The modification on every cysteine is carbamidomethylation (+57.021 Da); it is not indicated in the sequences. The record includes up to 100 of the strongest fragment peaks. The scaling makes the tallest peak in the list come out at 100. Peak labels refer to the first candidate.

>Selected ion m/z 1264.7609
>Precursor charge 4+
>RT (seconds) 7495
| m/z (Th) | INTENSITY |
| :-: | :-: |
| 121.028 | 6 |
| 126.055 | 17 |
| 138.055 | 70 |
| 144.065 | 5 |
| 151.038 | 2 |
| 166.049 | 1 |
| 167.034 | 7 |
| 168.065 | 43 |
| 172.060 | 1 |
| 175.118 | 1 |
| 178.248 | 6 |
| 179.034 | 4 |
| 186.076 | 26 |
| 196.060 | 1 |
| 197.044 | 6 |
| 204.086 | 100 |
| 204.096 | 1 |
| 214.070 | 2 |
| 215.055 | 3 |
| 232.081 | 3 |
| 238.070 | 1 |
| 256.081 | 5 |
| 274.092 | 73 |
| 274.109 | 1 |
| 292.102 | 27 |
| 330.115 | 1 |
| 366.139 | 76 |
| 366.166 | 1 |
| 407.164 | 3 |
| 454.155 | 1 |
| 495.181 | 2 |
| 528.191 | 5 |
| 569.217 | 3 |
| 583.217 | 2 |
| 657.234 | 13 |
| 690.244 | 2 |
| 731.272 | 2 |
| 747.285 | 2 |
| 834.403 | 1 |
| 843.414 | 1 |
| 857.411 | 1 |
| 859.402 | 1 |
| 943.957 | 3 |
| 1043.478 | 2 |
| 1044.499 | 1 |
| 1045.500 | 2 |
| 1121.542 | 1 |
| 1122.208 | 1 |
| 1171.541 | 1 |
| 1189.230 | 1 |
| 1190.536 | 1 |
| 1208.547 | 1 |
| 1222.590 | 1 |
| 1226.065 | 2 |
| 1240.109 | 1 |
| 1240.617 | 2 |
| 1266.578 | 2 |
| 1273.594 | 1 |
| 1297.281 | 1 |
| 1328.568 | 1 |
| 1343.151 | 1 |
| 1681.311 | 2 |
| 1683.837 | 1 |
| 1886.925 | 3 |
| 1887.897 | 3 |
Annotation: 138.06 = HexNAc fragment, 144.07 = HexNAc fragment, 168.07 = HexNAc-2H2O, 175.12 = y1, 186.08 = HexNAc-H2O, 204.09 = HexNAc, 274.09 = NeuAc-H2O, 292.10 = NeuAc, 366.14 = HexHexNAc, 528.19 = Hex2HexNAc, 657.23 = HexHexNAcNeuAc, 857.41 = y6, 859.40 = Y5(3+), 943.96 = Y1(2+), 1043.48 = y8, 1045.50 = Y2(2+), 1171.54 = y9, 1683.84 = Y0, 1886.93 = Y1
Potential peptides:
1) LANLTQGEDQYYLR carrying about 3372 Da of N-glycan of unsettled composition: 0.90
Precursor neutral mass: 5055.014 Da

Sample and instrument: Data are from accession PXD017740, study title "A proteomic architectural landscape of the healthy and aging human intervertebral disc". The sample was taken from Homo sapiens. Sample conditions: material: intervertebral disc; extract: 4M guanidine hydrochloride extract, tryptic peptides; fraction: high pH reversed-phase fraction 2. Digestion of the proteins employed trypsin. The instrument in this experiment was Orbitrap Fusion Lumos; ions were fragmented by HCD.